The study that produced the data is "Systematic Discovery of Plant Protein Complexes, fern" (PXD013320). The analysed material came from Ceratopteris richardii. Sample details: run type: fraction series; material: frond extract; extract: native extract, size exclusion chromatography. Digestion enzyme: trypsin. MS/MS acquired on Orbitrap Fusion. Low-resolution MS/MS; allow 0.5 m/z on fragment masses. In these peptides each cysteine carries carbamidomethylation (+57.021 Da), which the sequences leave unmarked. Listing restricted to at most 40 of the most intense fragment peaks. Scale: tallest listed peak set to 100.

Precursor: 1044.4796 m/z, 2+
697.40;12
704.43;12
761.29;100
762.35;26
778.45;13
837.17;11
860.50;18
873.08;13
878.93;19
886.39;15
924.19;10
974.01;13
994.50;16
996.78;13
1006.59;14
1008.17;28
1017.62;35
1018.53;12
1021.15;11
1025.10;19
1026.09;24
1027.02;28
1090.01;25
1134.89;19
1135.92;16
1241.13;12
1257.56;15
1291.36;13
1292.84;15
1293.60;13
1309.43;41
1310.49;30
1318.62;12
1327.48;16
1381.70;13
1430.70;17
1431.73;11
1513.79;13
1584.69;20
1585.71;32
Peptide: LGSM[Oxidation]VYEEDTSVPM[Oxidation]ELQK
Confidence: weak
Competing matches: n/a
Observed mass: 2086.945 Da
Explained peaks:
ion	m/z
y6+	761.29
y6+ 13C	762.35
b7-H2O+	778.45
y7+	860.50
b12-H2O+	1309.43
b12-H2O+ 13C	1310.49
b12+	1327.48
y13+	1584.69